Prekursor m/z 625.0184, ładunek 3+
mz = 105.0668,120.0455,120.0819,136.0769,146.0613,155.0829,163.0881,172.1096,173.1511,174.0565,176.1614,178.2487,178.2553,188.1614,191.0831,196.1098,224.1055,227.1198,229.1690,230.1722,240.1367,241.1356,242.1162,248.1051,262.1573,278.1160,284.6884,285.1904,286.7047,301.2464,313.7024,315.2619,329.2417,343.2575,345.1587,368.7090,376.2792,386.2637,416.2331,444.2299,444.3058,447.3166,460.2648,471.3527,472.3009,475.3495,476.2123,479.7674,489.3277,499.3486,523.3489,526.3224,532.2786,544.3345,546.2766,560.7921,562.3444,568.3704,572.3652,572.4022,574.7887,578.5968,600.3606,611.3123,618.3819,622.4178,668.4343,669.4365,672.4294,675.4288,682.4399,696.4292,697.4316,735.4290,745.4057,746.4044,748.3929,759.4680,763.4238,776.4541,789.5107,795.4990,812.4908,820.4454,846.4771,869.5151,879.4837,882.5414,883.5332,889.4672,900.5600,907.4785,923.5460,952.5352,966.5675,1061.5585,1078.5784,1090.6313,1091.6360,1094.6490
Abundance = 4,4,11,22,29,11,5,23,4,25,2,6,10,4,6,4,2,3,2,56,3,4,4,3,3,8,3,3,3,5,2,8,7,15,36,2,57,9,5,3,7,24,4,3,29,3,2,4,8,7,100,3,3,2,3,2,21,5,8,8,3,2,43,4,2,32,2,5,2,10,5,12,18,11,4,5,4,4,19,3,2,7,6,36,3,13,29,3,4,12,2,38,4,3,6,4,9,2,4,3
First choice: [TMT6plex]-LEQYGSPGW[Trp->Kynurenin]VFK[TMT6plex] - strong
PTMs: a TMT 6/10/11-plex tag on the N-terminus, oxidation to kynurenine on W9 and a TMT 6/10/11-plex tag on K12; Molecular formula: C83[13C]8H135N17[15N]2O23; Calculated monoisotopic mass: 1872.0187 Da; Error: +7.8 ppm; Matched intensity: 60%; Cleavages seen: 11 of 11; Species: Desulfitobacterium hafniense; Measured neutral mass: 1872.033 Da
Fragment matches: 120.0819 imm(F), 136.0769 imm(Y), 155.0829 int. PG, 224.1055 int. GSP-H2O, 230.1722 whole tag, 242.1162 int. GSP, 248.1051 int. GW[Trp->Kynurenin], 315.2619 a1, 343.2575 b1, 345.1587 int. PGW[Trp->Kynurenin], 376.2792 y1, 444.2299 int. PGW[Trp->Kynurenin]V, 444.3058 a2, 472.3009 b2, 523.3489 y2, 572.3652 a3, 600.3606 b3, 622.4178 y3, 735.4290 a4, 746.4044 b4-NH3, 763.4238 b4, 812.4908 y4, 820.4454 b5, 869.5151 y5, 879.4837 a6, 889.4672 b6-H2O, 907.4785 b6, 966.5675 y6, 1061.5585 b8

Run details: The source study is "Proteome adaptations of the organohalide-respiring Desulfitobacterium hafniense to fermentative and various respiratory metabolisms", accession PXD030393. Derived from Desulfitobacterium hafniense DCB-2. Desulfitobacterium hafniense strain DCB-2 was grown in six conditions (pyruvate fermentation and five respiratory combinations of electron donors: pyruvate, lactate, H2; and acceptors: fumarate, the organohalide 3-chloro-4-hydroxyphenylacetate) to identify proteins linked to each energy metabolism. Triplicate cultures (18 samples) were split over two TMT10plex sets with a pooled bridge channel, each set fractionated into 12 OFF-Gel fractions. Recorded for this sample: strain: DCB-2; material: cells; extract: OFF-Gel peptide fraction; fraction: 06. Digestion enzyme: trypsin. Run on Orbitrap Fusion Lumos, fragmented with HCD.